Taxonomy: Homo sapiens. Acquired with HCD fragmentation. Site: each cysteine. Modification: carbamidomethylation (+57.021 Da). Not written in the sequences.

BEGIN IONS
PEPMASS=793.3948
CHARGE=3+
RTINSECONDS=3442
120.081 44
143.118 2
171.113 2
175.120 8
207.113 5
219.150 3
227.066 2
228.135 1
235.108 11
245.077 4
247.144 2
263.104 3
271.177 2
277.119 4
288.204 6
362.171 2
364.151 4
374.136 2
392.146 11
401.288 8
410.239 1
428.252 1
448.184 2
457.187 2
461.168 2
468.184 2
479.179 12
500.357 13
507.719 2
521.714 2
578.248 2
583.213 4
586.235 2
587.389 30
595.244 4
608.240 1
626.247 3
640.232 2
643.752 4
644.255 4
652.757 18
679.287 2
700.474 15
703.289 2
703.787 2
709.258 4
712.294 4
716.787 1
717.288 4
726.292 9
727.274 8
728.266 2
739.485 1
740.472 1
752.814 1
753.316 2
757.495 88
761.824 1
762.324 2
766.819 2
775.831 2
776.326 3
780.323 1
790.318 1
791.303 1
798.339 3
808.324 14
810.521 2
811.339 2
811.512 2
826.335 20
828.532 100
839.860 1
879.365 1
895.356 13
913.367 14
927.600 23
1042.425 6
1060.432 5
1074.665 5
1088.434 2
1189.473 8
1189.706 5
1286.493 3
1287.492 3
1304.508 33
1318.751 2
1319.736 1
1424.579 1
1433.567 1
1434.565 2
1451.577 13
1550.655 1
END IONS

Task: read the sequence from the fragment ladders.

Since the precursor at m/z 793.3948 has charge 3+, its neutral mass is 2377.163 Da.

We read the y series from the C-terminus, starting from water plus a proton (19.018):
y1 175.120: +156.102 = R
y2 288.204: +113.084 = L/I
y3 401.288: +113.084 = L/I
y4 500.357: +99.069 = V
y5 587.389: +87.032 = S
y6 700.474: +113.085 = L/I
y7 757.495: +57.021 = G
y8 828.532: +71.037 = A
y9 927.600: +99.068 = V
y10 1074.665: +147.065 = F
y11 1189.706: +115.041 = D
y12 1318.751: +129.045 = E
Spacing between the final y ion and MH+: 1059.42 = an unread stretch

The b ions, taken from the N-terminus, build up from a proton (1.007):
b 468.184: +467.177 = an unread stretch
b 583.213: +115.029 = D
b 640.232: +57.019 = G
b 727.274: +87.042 = S
b 826.335: +99.061 = V
b 913.367: +87.032 = S
b 1060.432: +147.065 = F
b 1189.473: +129.041 = E
b 1304.508: +115.035 = D
b 1451.577: +147.069 = F
b 1550.655: +99.078 = V

From these steps alone: [467.177]DGSVSFEDFVAGLSVLLR. L stands for leucine or isoleucine, which have the same mass.

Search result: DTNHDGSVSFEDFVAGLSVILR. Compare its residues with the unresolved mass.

The gap of 467.177 is DTNH, calculated 467.176.
Its calculated mass is 2377.155 Da, and the precursor gives 2377.163.

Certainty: near certain
Labelled peaks: [(828.532, "y8"), (757.495, "y7"), (120.081, "F immonium"), (1304.508, "b12"), (587.389, "y5"), (927.600, "y9"), (826.335, "b8"), (652.757, "b12^2"), (700.474, "y6"), (913.367, "b9"), (808.324, "b8-18"), (500.357, "y4"), (895.356, "b9-18"), (1451.577, "b13"), (479.179, "int. SFED"), (392.146, "int. FED"), (235.108, "int. SF"), (726.292, "b13^2"), (175.120, "y1"), (401.288, "y3"), (727.274, "b7"), (1189.473, "b11"), (1042.425, "b10-18"), (288.204, "y2"), (1060.432, "b10"), (207.113, "int. SF-28"), (1074.665, "y10"), (1189.706, "y11"), (709.258, "b7-18"), (595.244, "b11^2"), (717.288, "b13-18^2"), (644.255, "b12-18^2 iso1"), (277.119, "int. FE"), (583.213, "b5"), (643.752, "b12-18^2"), (364.151, "int. SFE"), (245.077, "int. ED"), (263.104, "int. DF"), (219.150, "int. FV-28"), (1287.492, "b12-17"), (798.339, "a8"), (776.326, "b14^2 iso1"), (1286.493, "b12-18"), (521.714, "b10-18^2"), (457.187, "b9^2"), (640.232, "b6"), (468.184, "b4"), (775.831, "b14^2"), (586.235, "b11-18^2"), (448.184, "b9-18^2"), (171.113, "int. VA"), (1434.565, "b13-18 iso1"), (362.171, "int. DFV"), (810.521, "y8-18"), (1318.751, "y12"), (811.512, "y8-17"), (247.144, "int. FV"), (271.177, "y2-17"), (374.136, "int. FED-18"), (227.066, "int. ED-18"), (811.339, "b15^2"), (143.118, "int. VA-28"), (766.819, "b14-18^2"), (739.485, "y7-18"), (1433.567, "b13-18"), (740.472, "y7-17"), (228.135, "int. VAG"), (839.860, "b16^2"), (1550.655, "b14")]